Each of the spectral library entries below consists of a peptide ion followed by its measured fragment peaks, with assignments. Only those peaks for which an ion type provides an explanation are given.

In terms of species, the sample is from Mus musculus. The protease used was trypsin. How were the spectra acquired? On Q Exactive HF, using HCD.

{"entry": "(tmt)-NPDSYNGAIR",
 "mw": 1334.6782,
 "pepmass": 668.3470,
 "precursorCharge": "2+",
 "data": {"136.076": [20, "imm(Y)"], "158.092": [11, "y1-17"], "172.072": [4, "int. NG"], "175.119": [46, "y1"], "213.087": [5, "int. PD"], "230.170": [100, "tag ion"], "243.109": [8, "int. NGA"], "251.103": [2, "int. SY"], "271.177": [9, "y2-17"], "278.114": [3, "int. YN"], "288.203": [7, "y2"], "300.119": [11, "int. PDS"], "316.218": [22, "a1"], "344.213": [42, "b1"], "416.262": [4, "y4"], "441.266": [2, "b2"], "513.278": [8, "y5-17"], "530.304": [4, "y5"], "556.293": [16, "b3"], "643.326": [18, "b4"], "780.399": [60, "y7"], "806.387": [4, "b5"], "878.398": [5, "y8-17"], "895.424": [4, "y8"], "977.451": [10, "b7"], "992.479": [24, "y9"], "1048.485": [3, "b8"]}}
Posterior probability: 99%

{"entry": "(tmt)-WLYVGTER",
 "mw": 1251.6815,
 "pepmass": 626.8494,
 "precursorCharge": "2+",
 "data": {"136.076": [13, "imm(Y)"], "158.093": [15, "y1-17"], "159.092": [3, "imm(W)"], "175.119": [50, "y1"], "230.170": [100, "tag ion"], "287.135": [4, "y2-17"], "388.184": [3, "y3-17"], "388.255": [8, "a1"], "416.249": [20, "b1"], "462.230": [4, "y4"], "529.334": [20, "b2"], "544.272": [2, "y5-17"], "561.301": [7, "y5"], "664.402": [7, "a3"], "692.398": [27, "b3"], "724.361": [4, "y6"], "837.445": [9, "y7"], "848.486": [2, "b5"]}}
Posterior probability: 99%

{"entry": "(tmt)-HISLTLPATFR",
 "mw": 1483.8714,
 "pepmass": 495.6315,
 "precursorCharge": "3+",
 "data": {"120.081": [28, "imm(F)"], "141.102": [16, "int. PA-28"], "158.092": [15, "y1-17"], "169.097": [21, "int. PA"], "175.119": [45, "y1"], "221.129": [12, "int. TF-28"], "230.170": [58, "tag ion"], "249.123": [5, "int. TF"], "252.134": [12, "int. PAT-18"], "270.145": [22, "int. PAT"], "275.171": [15, "b3-18^2+"], "284.176": [32, "b3^2+"], "287.161": [3, "y5-18^2+"], "296.166": [3, "y5^2+"], "305.161": [10, "y2-17"], "339.234": [20, "a1"], "367.228": [100, "b1"], "406.208": [6, "y3-17"], "423.235": [14, "y3"], "452.319": [3, "a2"], "476.261": [4, "y4-18"], "477.247": [3, "y4-17"], "480.313": [41, "b2"], "549.335": [25, "b3-18"], "567.346": [56, "b3"], "574.298": [12, "y5-17"], "591.325": [98, "y5"], "652.433": [4, "a4"], "680.429": [13, "b4"], "704.407": [11, "y6"], "763.466": [18, "b5-18"], "781.478": [4, "b5"], "805.455": [4, "y7"]}}
Posterior probability: 99%

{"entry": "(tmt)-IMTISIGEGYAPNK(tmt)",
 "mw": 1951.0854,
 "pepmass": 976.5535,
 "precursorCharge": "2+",
 "data": {"136.076": [4, "imm(Y)"], "187.071": [1, "int. GE"], "212.103": [2, "int. PN"], "230.170": [100, "tag ion"], "244.093": [2, "int. GEG"], "315.259": [22, "a1"], "343.254": [28, "b1"], "376.275": [20, "y1"], "446.300": [1, "a2"], "473.292": [3, "y2-17"], "474.294": [22, "b2"], "490.319": [4, "y2"], "547.347": [5, "a3"], "557.332": [7, "b3-18"], "570.346": [1, "y3-17"], "575.342": [28, "b3"], "587.371": [49, "y3"], "658.408": [15, "y4"], "660.431": [5, "a4"], "670.414": [3, "b4-18"], "688.426": [12, "b4"], "757.447": [8, "b5-18"], "775.458": [15, "b5"], "821.470": [2, "y5"], "870.530": [3, "b6-18"], "878.492": [4, "y6"], "879.496": [4, "y6 isotope"], "945.564": [5, "b7"], "1064.556": [4, "y8"], "1074.605": [2, "b8"], "1075.607": [2, "b8 isotope"], "1131.628": [3, "b9"], "1132.631": [4, "b9 isotope"], "1264.669": [1, "y10"]}}
Posterior probability: 99%

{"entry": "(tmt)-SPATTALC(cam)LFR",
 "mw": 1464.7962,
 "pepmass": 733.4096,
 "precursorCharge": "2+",
 "data": {"120.081": [16, "imm(F)"], "133.043": [8, "imm(C(cam))"], "158.092": [10, "y1-17"], "175.119": [33, "y1"], "230.170": [100, "tag ion"], "252.134": [5, "int. PAT-18"], "270.145": [5, "int. PAT"], "289.207": [30, "a1"], "305.160": [8, "y2-17"], "317.202": [26, "b1"], "322.188": [3, "y2"], "442.230": [5, "int. PATTA"], "467.286": [4, "b3-18"], "485.293": [5, "b3"], "586.340": [4, "b4"], "595.300": [3, "y4"], "669.376": [3, "b5-18"], "687.387": [10, "b5"], "740.415": [3, "b6-18"], "758.425": [23, "b6"], "871.507": [11, "b7"], "880.473": [3, "y7"], "981.517": [4, "y8"], "1031.538": [4, "b8"], "1149.607": [17, "y10"]}}
Posterior probability: 99%

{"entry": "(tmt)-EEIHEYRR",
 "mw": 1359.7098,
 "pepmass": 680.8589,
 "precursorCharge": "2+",
 "data": {"136.076": [5, "imm(Y)"], "157.109": [6, "y1-18"], "158.093": [11, "y1-17"], "175.119": [100, "y1"], "230.170": [29, "tag ion"], "251.150": [4, "int. IH"], "267.109": [11, "int. HE"], "320.172": [3, "int. YR"], "331.218": [13, "y2"], "359.213": [21, "b1"], "369.703": [9, "b4^2+"], "380.193": [7, "int. EIH"], "434.225": [8, "b5^2+"], "460.260": [14, "a2"], "477.257": [6, "y3-17"], "488.256": [51, "b2"], "494.283": [5, "y3"], "509.236": [4, "int. EIHE"], "573.345": [10, "a3"], "586.273": [3, "int. HEYR"], "593.807": [3, "b7^2+"], "601.340": [33, "b3"], "672.349": [11, "p-17^2+"], "710.404": [9, "a4"], "738.399": [21, "b4"], "743.359": [4, "y5-17"], "839.448": [5, "a5"], "856.442": [3, "y6-17"], "867.442": [19, "b5"], "1002.512": [3, "y7"], "1030.511": [3, "b6"]}}
Posterior probability: 90%